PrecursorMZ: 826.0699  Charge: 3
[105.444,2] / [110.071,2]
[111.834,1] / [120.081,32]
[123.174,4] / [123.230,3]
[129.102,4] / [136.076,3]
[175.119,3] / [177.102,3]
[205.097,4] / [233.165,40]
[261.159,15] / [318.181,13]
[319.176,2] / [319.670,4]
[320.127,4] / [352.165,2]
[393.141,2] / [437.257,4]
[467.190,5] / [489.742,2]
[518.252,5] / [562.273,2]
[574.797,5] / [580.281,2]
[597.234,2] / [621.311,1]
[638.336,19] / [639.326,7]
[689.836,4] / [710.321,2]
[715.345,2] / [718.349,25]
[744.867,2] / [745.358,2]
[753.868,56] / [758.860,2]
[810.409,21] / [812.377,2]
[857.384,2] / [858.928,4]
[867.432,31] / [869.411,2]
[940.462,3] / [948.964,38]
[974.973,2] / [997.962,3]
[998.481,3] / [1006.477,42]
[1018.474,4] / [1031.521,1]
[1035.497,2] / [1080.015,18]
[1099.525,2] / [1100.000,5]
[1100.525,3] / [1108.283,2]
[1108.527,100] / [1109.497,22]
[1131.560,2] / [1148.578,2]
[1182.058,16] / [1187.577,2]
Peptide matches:
* LFGFDYNIAGTEIGGPADYRGSR - confident
Mods: none; Monoisotopic mass: 2475.1819 Da; Precursor mass error: +2.4 ppm; Intensity explained: 88%; Backbone bonds with an ion: 16 of 22; Order not fixed by the main ion series: T11-E12, G15-D18, Y19-R20, G21-S22
Ion assignments: 1108.527 -> y21++, 753.868 -> y15++, 1006.477 -> y19++, 233.165 -> a2, 948.964 -> y18++, 120.081 -> immonium F, 867.432 -> y17++, 718.349 -> y14++, 810.409 -> y16++, 638.336 -> y5, 1080.015 -> y20++, 1182.058 -> y22++, 261.159 -> b2, 318.181 -> b3, 467.190 -> internal-FGFD, 574.797 -> y11++, 518.252 -> y10++, 1100.000 -> y21-NH3++, 689.836 -> y13++, 319.670 -> y5++, 320.127 -> internal-GFD, 1018.474 -> y10-NH3, 205.097 -> internal-FG, 858.928 -> y17-NH3++, 175.119 -> y1, 177.102 -> internal-FG-CO, 997.962 -> y19-NH3++, 136.076 -> immonium Y, 1035.497 -> y10, 580.281 -> b5, 744.867 -> y15-H2O++, 319.176 -> y3, 489.742 -> y9++, 393.141 -> internal-DYN, 745.358 -> y15-NH3++, 352.165 -> internal-FGF, 1131.560 -> y11-NH3, 857.384 -> b7, 1148.578 -> y11, 621.311 -> y5-NH3

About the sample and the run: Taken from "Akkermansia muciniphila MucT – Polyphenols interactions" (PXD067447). Species of origin: Akkermansia muciniphila ATCC BAA-835. Sample details: strain: MucT (ATCC BAA-835); material: cells; medium: basal medium; treatment: vehicle control; time: 21 h. The proteins underwent trypsin digestion. Tandem mass spectra were obtained on Orbitrap Exploris 480 by means of HCD fragmentation.